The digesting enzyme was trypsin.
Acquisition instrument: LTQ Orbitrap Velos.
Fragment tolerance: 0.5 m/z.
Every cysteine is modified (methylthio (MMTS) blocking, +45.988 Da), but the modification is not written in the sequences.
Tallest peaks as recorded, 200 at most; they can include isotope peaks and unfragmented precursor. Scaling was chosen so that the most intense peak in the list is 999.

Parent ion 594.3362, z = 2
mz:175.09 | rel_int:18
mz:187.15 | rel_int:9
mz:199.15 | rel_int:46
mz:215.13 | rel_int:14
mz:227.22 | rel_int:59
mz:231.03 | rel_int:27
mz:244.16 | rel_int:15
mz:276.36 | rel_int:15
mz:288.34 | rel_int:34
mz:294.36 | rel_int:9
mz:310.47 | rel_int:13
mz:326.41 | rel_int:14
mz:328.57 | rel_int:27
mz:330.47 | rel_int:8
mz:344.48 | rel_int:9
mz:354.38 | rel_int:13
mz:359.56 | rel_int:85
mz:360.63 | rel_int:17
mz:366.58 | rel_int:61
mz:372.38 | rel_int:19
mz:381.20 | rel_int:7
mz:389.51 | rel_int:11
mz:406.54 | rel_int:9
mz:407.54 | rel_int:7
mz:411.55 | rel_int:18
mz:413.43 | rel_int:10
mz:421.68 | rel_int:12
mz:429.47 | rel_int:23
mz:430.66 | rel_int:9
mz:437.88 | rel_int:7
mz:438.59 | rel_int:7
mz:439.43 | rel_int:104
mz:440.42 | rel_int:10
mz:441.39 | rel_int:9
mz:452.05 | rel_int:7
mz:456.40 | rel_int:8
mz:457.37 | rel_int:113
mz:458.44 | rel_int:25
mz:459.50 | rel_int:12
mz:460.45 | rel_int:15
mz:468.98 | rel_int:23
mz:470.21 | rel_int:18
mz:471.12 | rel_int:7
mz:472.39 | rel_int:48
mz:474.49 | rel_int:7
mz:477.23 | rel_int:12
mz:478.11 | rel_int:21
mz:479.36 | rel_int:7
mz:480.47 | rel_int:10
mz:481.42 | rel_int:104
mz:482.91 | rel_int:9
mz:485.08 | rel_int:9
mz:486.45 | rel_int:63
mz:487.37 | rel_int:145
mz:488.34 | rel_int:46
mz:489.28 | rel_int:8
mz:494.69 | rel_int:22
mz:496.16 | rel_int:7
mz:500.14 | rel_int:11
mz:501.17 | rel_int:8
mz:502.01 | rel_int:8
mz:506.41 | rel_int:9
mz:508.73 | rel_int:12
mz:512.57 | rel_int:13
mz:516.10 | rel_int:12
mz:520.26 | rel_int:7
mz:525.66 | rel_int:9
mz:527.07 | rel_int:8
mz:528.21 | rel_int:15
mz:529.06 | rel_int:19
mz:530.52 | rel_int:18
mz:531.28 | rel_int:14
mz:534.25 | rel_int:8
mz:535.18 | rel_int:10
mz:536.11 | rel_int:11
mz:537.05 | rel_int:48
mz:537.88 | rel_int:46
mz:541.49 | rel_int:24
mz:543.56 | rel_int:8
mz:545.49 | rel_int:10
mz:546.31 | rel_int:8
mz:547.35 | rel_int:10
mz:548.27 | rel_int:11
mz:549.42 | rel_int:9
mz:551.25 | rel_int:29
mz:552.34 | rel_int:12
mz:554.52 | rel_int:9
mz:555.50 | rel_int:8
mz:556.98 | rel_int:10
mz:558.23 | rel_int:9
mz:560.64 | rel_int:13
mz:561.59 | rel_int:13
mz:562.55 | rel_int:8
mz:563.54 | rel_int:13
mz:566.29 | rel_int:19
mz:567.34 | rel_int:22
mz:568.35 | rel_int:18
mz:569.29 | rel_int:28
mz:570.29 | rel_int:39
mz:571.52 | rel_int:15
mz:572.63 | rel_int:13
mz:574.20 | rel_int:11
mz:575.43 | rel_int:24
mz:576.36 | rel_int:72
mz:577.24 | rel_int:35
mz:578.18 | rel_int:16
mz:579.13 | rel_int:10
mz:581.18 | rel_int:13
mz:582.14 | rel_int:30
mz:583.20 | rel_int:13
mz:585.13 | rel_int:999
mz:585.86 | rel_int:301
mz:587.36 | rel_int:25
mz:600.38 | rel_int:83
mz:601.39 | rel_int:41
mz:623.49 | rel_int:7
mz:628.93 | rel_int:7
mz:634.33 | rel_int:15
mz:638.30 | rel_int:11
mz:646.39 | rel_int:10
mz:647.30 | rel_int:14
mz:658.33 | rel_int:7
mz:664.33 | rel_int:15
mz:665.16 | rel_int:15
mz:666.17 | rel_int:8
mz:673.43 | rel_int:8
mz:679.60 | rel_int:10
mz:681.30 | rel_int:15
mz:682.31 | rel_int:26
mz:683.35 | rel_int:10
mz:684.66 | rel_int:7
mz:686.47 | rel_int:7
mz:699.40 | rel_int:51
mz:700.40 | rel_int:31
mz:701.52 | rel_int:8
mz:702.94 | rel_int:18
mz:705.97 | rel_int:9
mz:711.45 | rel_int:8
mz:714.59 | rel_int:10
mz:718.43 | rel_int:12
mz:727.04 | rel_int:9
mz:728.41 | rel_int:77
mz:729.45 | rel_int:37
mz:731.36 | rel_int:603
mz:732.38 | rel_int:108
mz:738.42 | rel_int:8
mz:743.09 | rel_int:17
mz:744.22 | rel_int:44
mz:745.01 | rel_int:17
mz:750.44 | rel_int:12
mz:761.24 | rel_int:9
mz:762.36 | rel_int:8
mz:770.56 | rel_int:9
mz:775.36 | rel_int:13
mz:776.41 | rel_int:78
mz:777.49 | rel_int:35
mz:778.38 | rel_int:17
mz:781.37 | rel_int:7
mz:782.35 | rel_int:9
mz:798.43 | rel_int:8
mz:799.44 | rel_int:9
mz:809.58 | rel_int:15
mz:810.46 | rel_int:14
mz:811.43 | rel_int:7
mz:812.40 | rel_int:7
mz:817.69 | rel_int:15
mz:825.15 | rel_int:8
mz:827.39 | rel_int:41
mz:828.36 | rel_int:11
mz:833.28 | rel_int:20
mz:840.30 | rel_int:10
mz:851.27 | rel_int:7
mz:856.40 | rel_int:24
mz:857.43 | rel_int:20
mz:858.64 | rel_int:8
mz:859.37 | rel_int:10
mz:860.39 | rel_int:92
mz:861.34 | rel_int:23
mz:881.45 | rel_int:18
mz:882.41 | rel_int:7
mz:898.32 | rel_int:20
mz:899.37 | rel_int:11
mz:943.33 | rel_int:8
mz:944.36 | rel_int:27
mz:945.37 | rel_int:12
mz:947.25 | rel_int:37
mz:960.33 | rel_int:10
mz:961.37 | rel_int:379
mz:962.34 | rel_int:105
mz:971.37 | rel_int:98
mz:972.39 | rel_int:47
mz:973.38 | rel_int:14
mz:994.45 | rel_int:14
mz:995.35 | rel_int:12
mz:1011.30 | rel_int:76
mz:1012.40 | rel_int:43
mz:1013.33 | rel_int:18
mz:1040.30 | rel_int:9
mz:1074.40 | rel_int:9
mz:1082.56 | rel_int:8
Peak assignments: y7 at 731.36; y8 at 860.39; y9 at 961.37; y9++ at 481.42; b2 at 227.22; b4 at 457.37; b7 at 728.41; b4-H2O at 439.43; a2 at 199.15; precursor-H2O++ at 585.13; b4-H2O M+1 at 440.42; b4 M+1 at 458.44; b7 M+1 at 729.45; y7 M+1 at 732.38; y8 M+1 at 861.34; y9 M+1 at 962.34
Peptide call: ILTEPSSALTR
Certainty: firm, 99%
Modified residues: none
Monoisotopic mass: 1186.6558 Da
Mass error: +1.8 ppm
Share of listed intensity explained: 44%
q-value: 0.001
Order not fixed by the main ion series: P5-S7, A8-R11